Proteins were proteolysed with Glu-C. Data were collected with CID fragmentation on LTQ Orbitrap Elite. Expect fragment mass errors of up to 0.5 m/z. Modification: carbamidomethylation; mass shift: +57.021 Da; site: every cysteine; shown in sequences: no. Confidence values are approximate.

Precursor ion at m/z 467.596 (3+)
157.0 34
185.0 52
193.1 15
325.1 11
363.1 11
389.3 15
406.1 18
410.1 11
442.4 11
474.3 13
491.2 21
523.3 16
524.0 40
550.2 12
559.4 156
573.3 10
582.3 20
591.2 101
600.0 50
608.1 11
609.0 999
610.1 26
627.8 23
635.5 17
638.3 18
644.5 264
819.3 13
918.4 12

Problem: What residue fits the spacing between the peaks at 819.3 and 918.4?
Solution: The separation is 99.1, consistent with valine (V) at residue mass 99.1.

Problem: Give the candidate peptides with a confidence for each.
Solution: LAVAKVLNKGDSGE
Posterior probability: 99%
Alternatives: n/a

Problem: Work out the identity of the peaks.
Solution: y8 819.3, y9 918.4, y10²⁺ 524.0, y11²⁺ 559.4, y12²⁺ 609.0, y13²⁺ 644.5, b2 185.0, b6 582.3, b13²⁺ 627.8, y12-H2O²⁺ 600.0, a2 157.0

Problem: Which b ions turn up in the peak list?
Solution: b2, b6 and b13.

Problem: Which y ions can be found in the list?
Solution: y8, y9, y10, y11, y12 and y13.

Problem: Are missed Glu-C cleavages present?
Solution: No site was missed.